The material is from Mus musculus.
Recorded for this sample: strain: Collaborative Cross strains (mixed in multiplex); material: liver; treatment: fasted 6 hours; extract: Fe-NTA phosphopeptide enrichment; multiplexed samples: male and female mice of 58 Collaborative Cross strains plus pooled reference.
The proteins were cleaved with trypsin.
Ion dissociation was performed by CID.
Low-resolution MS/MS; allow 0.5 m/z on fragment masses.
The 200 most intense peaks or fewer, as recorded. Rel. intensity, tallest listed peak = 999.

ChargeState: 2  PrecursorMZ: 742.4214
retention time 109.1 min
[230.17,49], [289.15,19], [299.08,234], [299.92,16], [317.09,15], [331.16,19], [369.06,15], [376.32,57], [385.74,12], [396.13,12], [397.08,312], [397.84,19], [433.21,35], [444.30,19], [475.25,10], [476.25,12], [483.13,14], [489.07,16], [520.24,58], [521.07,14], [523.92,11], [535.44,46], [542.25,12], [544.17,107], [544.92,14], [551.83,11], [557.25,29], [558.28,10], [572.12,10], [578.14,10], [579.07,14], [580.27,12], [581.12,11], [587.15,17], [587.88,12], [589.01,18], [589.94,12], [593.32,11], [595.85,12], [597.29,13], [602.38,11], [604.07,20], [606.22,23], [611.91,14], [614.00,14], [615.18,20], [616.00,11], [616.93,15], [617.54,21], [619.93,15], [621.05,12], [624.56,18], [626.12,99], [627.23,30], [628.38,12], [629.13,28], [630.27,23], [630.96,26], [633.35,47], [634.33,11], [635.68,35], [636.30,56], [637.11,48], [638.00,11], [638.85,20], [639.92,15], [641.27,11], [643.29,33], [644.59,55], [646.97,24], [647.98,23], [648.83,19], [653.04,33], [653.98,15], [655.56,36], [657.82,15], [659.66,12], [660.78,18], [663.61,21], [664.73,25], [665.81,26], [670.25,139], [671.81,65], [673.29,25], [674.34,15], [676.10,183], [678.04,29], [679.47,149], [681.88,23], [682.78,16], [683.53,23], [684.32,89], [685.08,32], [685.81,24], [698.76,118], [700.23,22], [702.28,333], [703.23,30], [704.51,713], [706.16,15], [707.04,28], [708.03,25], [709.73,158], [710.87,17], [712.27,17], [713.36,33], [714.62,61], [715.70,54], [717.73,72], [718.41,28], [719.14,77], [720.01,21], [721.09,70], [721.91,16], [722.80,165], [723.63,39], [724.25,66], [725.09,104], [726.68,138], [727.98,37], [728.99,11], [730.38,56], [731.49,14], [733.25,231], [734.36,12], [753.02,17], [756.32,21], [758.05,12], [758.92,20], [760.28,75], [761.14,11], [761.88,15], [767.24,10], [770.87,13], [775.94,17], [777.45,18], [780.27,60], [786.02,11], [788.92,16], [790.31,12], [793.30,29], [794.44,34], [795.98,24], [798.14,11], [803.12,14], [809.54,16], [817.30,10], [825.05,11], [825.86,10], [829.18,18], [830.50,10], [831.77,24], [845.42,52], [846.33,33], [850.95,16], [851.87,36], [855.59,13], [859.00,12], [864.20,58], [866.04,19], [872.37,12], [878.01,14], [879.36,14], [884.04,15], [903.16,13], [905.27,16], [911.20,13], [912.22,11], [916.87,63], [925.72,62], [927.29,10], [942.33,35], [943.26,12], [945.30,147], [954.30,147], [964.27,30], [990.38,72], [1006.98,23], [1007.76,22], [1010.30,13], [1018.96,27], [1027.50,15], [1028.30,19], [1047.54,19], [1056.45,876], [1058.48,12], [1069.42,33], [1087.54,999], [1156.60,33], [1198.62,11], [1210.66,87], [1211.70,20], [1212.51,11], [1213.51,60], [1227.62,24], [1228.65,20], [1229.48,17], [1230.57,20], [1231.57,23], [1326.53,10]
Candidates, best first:
1. [TMT6plex]-S[Phospho]PPIFLSGK[TMT6plex] (98%)
Modifications: a TMT 6/10/11-plex tag on the N-terminus, phosphorylation on S1 and a TMT 6/10/11-plex tag on K9
Calculated monoisotopic mass: 1482.8253 Da
Source protein: General transcription factor II-I (Gtf2i, Q3UHU8)
Location: 783-791
Observed mass: 1482.828 Da
Order not shown by the fragments: P2-I4
Fragment assignments:
376.32: y_1
397.08: b_1
433.21: y_2
520.24: y_3
521.07: y_3 M+1
544.17: y_8 2+
606.22: b_4-H3PO4
633.35: y_4
634.33: y_4 M+1
704.51: b_4
733.25: parent-H2O 2+
1087.54: y_8